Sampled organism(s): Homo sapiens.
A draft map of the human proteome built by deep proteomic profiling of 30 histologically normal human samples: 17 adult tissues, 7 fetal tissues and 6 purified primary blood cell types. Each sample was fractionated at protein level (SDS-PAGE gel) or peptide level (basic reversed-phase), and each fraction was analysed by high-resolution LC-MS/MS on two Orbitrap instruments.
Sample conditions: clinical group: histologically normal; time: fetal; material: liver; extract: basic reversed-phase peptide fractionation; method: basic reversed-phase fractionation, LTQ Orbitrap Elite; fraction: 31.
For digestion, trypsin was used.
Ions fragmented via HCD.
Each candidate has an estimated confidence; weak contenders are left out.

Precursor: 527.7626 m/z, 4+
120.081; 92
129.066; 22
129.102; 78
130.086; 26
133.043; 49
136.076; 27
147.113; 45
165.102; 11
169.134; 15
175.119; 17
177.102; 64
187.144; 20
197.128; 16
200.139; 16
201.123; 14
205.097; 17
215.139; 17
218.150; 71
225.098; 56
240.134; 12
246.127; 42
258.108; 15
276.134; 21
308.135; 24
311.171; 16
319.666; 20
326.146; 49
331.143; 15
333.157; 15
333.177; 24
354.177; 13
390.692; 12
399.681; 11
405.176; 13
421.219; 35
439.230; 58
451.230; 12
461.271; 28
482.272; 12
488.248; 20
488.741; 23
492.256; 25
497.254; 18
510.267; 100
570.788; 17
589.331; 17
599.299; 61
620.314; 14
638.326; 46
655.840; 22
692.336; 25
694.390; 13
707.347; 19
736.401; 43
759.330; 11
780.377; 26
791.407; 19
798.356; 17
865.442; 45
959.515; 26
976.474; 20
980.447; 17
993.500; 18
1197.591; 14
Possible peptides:
* SHTLAQC(cam)LGFQEFQKDAK	0.99
Modified residues: carbamidomethylation on C7 | Calculated monoisotopic mass: 2107.0157 Da | Mass error: +2.7 ppm | Share of listed intensity explained: 80% | Protein's organism: Homo sapiens | Observed mass: 2107.021 Da | Order not shown by the fragments: S1-H2
Peak annotations:
imm(F): 120.081
y1-H2O: 129.102
y1-NH3: 130.086
imm(C(cam)): 133.043
y1: 147.113
GF-CO internal: 177.102
TL-CO internal: 187.144
TL-H2O internal: 197.128
y2-H2O: 200.139
y2-NH3: 201.123
GF internal: 205.097
TL internal: 215.139
y2: 218.150
b2: 225.098
QE internal: 258.108
FQ internal: 276.134
b3-H2O: 308.135
b6^2: 319.666
b3: 326.146
C(cam)LG internal: 331.143
GFQ internal: 333.157
y3: 333.177
b7^2: 399.681
FQE internal: 405.176
b4-H2O: 421.219
b4: 439.230
y4: 461.271
a5: 482.272
y8-H2O^2: 488.248
y8-NH3^2: 488.741
b5-H2O: 492.256
y8^2: 497.254
b5: 510.267
y9^2: 570.788
y5: 589.331
y10^2: 599.299
b6-H2O: 620.314
b6: 638.326
y11^2: 655.840
y6: 736.401
b7: 798.356
y7: 865.442
y8-NH3: 976.474
y8: 993.500
y10: 1197.591